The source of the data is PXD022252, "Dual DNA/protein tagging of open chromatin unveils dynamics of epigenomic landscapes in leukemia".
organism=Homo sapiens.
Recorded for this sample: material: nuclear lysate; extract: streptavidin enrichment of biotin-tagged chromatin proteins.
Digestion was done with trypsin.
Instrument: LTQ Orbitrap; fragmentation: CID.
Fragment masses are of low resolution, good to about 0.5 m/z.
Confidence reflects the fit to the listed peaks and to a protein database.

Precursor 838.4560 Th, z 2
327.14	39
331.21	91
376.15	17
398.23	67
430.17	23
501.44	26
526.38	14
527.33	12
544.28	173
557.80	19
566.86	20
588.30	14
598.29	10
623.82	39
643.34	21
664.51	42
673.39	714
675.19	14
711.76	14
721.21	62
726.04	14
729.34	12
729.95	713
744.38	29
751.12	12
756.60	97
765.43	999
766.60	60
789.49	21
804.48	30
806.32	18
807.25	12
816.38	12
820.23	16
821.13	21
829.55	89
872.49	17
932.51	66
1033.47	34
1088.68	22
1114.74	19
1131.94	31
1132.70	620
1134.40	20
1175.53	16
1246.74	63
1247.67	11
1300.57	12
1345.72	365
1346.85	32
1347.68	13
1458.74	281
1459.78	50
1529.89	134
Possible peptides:
1. (tmt)-TGLSSEQTVNVLAQ [leaning]
2. (tmt)-GTLSSEQTVNVLAQ [doubtful]
Identified fragments for the leading candidate: 1132.70 -> b9 | 1345.72 -> y13 | 1458.74 -> b12 | 544.28 -> y5 | 1529.89 -> b13 | 331.21 -> y3 or b1 | 829.55 -> precursor-H2O++ | 932.51 -> b7 | 1246.74 -> b10 | 1459.78 -> b12 isotope | 1033.47 -> b8 | 1346.85 -> y13 isotope | 804.48 -> b6 | 744.38 -> y7 | 501.44 -> b3 | 430.17 -> y4 | 1088.68 -> y10 | 643.34 -> y6 | 1247.67 -> b10 isotope